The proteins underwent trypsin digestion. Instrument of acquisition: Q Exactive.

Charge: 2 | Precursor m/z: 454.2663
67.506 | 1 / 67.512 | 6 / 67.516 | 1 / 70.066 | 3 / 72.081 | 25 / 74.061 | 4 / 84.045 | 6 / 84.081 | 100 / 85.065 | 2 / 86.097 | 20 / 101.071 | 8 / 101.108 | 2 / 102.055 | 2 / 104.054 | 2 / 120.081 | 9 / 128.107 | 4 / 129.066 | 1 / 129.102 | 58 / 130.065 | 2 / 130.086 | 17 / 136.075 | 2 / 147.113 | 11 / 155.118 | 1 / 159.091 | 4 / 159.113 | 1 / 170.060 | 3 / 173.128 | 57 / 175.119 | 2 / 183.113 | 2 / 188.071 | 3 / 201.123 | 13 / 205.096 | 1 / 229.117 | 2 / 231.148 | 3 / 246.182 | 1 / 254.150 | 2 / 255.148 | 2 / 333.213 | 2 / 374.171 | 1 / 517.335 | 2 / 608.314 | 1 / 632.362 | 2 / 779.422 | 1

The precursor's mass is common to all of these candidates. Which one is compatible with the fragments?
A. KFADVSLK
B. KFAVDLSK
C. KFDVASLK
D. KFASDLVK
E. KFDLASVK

Answer: E

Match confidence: very strong
Peak labels: 147.113 = y1 +K, 246.182 = y2 +V, 333.213 = y3 +S, 517.335 = y5 +LA, 632.362 = y6 +D, 779.422 = y7 +F, 129.102 = y1-H2O, 130.086 = y1-NH3, 374.171 = b3-NH3, 101.108 = a1, 72.081 = immonium V, 84.081 = immonium K-NH3, 86.097 = immonium L/I, 120.081 = immonium F